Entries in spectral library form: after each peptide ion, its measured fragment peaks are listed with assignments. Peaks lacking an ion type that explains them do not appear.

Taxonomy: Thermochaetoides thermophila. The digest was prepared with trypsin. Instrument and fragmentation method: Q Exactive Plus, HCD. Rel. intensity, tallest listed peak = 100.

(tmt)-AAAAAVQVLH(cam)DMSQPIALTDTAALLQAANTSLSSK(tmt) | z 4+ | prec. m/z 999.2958
183.148 11 PI-CO internal
211.143 5 PI internal
230.170 11 intact tag
282.181 12 PIA internal
376.274 21 y1
463.307 19 y2
550.338 32 y3
585.352 5 b5
609.860 4 b10++
663.425 14 y4
667.375 15 b11++
732.895 15 b12++
750.453 21 y5
776.411 13 b13++
831.435 47 b14-H2O++
840.438 100 b14++
851.501 18 y6
888.965 7 b15++
945.507 56 b16++
947.530 6 y7-H2O
948.522 10 y7-NH3
965.539 25 y7
981.026 44 b17++
1019.554 10 y8-NH3
1024.631 7 b9
1036.580 44 y8
1088.091 5 b19++
1089.606 7 y9-H2O
1090.596 8 y9-NH3
1107.616 29 y9
1145.601 11 b20++
1187.625 6 b21-NH3++
1196.131 5 b21++
1218.656 10 y10-NH3
1222.632 5 b22-H2O++
1235.682 26 y10
1267.161 9 b23++
1267.665 17 b23++ 13C
1348.758 16 y11
Match confidence: 85%

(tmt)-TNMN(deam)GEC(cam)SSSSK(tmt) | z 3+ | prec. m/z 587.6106
102.055 14 immonium E
133.043 32 immonium C(cam)
145.060 5 N(deam)G-CO internal
147.076 6 SS-CO internal
157.060 12 SS-H2O internal
173.055 5 N(deam)G internal
175.071 6 SS internal
187.071 6 GE internal
220.075 7 C(cam)S-CO internal
230.169 48 intact tag
248.069 6 C(cam)S internal
302.098 14 N(deam)GE internal
331.217 6 b1
376.274 52 y1
445.260 28 b2
463.306 75 y2
532.331 4 y3-H2O
548.304 9 a3
550.338 87 y3
576.300 57 b3
637.370 63 y4
691.326 32 b4
706.392 5 y5-H2O
720.356 5 a5
724.402 52 y5
748.348 67 b5
849.396 27 a6
860.365 4 b6-NH3
877.391 100 b6
884.430 11 y6
1009.421 5 a7
1037.418 16 b7
1106.442 9 b8-H2O
Match confidence: 99%